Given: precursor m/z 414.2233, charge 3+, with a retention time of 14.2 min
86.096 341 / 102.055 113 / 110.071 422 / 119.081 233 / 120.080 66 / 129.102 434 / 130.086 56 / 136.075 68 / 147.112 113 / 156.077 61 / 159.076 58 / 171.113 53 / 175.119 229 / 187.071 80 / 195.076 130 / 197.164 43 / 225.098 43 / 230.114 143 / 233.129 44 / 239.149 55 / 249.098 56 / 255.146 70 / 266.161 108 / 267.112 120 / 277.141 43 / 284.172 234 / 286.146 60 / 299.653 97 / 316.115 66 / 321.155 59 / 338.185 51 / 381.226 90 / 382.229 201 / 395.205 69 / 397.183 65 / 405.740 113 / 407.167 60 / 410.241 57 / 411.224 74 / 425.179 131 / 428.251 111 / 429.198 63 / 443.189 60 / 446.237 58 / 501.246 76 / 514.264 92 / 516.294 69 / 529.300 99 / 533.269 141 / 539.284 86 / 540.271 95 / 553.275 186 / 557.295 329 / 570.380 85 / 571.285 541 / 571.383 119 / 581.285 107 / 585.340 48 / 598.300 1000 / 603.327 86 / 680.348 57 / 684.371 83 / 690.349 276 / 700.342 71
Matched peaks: 86.096 -> L/I immonium; 102.055 -> E immonium; 110.071 -> H immonium; 129.102 -> y1-H2O; 130.086 -> y1-NH3; 147.112 -> y1; 266.161 -> y2-H2O; 277.141 -> y5-H2O²⁺; 284.172 -> y2; 286.146 -> y5²⁺; 316.115 -> internal GEE; 395.205 -> y3-H2O; 410.241 -> b4-H2O; 411.224 -> b4-NH3; 425.179 -> internal GTEH; 428.251 -> b4; 429.198 -> internal LGEE; 514.264 -> y4; 529.300 -> a5; 539.284 -> b5-H2O; 540.271 -> b5-NH3; 553.275 -> y5-H2O; 557.295 -> b5; 571.285 -> y5; 684.371 -> y6
Best candidate: KLGEELGTEHK 99%
Mods: none
Formula: C53H89N15O19
Calculated monoisotopic mass: 1239.6459 Da
Precursor error: +1.7 ppm
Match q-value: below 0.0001
From protein: Alanine--tRNA ligase (TGME49_219540, S8EMZ1)
Residues: 1158-1168
Taxon: Toxoplasma gondii
Residues the ladder does not order: K1-E4, T8-E9

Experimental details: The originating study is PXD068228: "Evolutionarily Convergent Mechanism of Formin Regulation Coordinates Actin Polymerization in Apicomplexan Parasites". The material is from Toxoplasma gondii ME49. Recorded for this sample: strain: ME49; extract: in-gel tryptic digest. Peptides were generated by digestion with trypsin. What were the spectra measured on? Orbitrap Eclipse.